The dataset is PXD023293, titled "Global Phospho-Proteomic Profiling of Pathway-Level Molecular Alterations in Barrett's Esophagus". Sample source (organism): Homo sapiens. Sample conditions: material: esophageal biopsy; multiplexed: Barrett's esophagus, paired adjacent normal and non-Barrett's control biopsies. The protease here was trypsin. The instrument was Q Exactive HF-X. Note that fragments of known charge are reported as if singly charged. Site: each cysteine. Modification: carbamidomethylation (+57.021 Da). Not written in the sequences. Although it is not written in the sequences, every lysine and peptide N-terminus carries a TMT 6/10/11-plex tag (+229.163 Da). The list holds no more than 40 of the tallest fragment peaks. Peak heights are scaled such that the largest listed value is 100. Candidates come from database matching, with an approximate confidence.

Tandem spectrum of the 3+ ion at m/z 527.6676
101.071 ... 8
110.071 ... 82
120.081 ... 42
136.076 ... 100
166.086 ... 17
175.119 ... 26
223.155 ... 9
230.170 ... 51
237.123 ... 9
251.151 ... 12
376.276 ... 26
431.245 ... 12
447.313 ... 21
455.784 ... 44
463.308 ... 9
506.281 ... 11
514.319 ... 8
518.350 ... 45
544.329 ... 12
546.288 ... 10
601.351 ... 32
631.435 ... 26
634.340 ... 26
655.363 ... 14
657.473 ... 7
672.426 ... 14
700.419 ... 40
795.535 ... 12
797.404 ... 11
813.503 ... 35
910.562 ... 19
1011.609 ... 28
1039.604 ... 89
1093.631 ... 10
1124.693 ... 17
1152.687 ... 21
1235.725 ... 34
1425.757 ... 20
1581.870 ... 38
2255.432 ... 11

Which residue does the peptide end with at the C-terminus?
Lysine (K).

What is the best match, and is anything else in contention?
1. LGNSVLHLAAK (prob. 0.99)

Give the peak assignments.
110.071  imm. H
230.170  whole tag
518.350  y3
700.419  b5
813.503  b6
601.351  b4
631.435  y4
376.276  y1
447.313  y2
672.426  a5
514.319  b3

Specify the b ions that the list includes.
b3, b4, b5 and b6.